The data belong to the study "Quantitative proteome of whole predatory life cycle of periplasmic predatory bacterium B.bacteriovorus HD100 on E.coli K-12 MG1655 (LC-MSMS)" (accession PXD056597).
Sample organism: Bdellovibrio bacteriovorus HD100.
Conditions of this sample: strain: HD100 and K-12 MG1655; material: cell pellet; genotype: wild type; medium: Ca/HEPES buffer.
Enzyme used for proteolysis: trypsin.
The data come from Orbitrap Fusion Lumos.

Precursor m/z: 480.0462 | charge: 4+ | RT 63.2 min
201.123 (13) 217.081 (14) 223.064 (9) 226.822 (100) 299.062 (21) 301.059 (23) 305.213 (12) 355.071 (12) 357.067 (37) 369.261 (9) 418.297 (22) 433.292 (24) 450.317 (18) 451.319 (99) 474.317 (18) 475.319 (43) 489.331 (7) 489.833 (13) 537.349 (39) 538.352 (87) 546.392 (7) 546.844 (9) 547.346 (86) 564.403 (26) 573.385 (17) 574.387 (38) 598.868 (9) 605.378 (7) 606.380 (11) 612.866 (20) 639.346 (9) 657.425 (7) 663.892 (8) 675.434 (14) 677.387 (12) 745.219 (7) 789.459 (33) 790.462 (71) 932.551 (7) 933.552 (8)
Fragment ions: y1 at 451.32 | y2 at 564.40 | b1^2 at 369.26 | b3^2 at 433.29 | b4^2 at 489.83 | b5^2 at 547.35 | b6^2 at 612.87 | b7^2 at 677.39 | y2-H2O at 546.39 | y3-H2O at 675.43 | cleaved tag at 305.21
Interpretation: (tmtpro)-K(tmtpro)AGIDMELK(tmtpro)
Confidence: secure, 99%
Alternative assignments: none found
PTMs: a TMTpro tag on the N-terminus, a TMTpro tag on K1 and a TMTpro tag on K9
Molecular formula: C67[13C]21H152N14[15N]6O23S
Bonds covered: 7 of 8
Taxon: Bdellovibrio bacteriovorus
Neutral mass: 1916.156 Da
Residues the ladder does not order: A2-G3